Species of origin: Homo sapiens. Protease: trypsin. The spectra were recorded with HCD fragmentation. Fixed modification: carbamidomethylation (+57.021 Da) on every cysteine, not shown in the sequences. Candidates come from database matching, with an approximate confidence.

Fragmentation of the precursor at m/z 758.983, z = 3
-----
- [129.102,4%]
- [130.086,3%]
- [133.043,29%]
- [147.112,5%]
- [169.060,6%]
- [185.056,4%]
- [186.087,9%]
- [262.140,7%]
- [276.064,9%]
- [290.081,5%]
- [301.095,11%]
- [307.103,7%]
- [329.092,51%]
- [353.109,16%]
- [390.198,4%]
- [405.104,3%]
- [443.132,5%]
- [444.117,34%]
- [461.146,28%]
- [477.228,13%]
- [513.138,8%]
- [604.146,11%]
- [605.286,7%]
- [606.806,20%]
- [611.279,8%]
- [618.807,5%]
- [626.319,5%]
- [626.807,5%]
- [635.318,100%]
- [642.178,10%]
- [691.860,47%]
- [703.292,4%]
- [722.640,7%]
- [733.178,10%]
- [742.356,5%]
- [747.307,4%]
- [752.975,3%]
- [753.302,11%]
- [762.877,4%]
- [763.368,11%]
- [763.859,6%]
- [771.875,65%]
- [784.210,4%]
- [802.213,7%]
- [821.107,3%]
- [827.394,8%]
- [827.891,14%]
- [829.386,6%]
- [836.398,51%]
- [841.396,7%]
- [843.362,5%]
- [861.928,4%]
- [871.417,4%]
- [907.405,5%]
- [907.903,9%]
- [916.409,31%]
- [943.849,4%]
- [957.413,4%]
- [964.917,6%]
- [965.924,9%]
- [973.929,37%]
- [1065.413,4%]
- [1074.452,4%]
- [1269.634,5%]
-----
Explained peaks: 147.112 is y_1+, 262.140 is y_2+, 390.198 is y_3+, 477.228 is y_4+, 605.286 is y_5+, 742.356 is y_6+, 829.386 is y_7+, 606.806 is y_11++, 1269.634 is y_12+, 635.318 is y_12++, 691.860 is y_13++, 771.875 is y_14++, 836.398 is y_15++, 916.409 is y_16++, 973.929 is y_17++, 169.060 is b_2+, 329.092 is b_3+, 444.117 is b_4+, 604.146 is b_5+, 733.178 is b_6+, 129.102 is y_1-H2O+, 130.086 is y_1-NH3+, 626.319 is y_12-H2O++, 626.807 is y_12-NH3++, 762.877 is y_14-H2O++, 763.368 is y_14-NH3++, 827.394 is y_15-H2O++, 827.891 is y_15-NH3++, 907.405 is y_16-H2O++, 907.903 is y_16-NH3++, 964.917 is y_17-H2O++, 301.095 is a_3+, 752.975 is precursor-H2O+++, 753.302 is precursor-NH3+++, 276.064 is int(CD), 290.081 is int(CE), 405.104 is int(DCE), 133.043 is Imm-C(cam)
Proposed peptide: [Gln->pyro-Glu]-QGCDCECLGGGRISHQSQDK - very strong
Mods: cyclisation to pyroglutamate on the N-terminus
Monoisotopic mass: 2273.9212 Da
Intensity explained: 79%
Bond coverage: 15 of 19
Precursor neutral mass: 2273.927 Da
Residues whose order the peaks leave open: Q1-G2, G10-I13